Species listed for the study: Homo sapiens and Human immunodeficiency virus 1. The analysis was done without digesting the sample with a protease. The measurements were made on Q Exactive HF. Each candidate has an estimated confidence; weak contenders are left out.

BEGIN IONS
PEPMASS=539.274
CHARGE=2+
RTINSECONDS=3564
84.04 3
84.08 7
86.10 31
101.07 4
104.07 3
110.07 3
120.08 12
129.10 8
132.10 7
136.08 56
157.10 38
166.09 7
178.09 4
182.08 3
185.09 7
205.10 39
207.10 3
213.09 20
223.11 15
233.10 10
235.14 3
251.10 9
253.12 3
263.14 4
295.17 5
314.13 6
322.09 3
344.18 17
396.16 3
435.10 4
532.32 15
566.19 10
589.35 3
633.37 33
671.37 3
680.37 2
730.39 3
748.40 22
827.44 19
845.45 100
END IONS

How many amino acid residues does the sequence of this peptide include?
9 residues in total.

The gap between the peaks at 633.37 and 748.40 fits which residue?
It works out to 115.03, which fits aspartate (D) (residue mass 115.03).

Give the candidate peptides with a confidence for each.
TMPDTPRLF (firm, 99%)

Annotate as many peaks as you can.
* 845.45 = y7
* 205.10 = a2
* 633.37 = y5
* 86.10 = imm. L/I
* 748.40 = y6
* 213.09 = int PD
* 827.44 = y7-H2O
* 532.32 = y4
* 120.08 = imm. F
* 233.10 = b2
* 166.09 = y1
* 185.09 = int PD-CO
* 314.13 = int PDT
* 730.39 = y6-H2O
* 680.37 = int PDTPRL

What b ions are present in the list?
b2.

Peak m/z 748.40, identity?
Identity of m/z 748.40: y6 - the last 6 residues (DTPRLF), charge 1+.

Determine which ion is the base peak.
The identity of the m/z 845.45 peak is y7: the last 7 residues (PDTPRLF), charge 1+.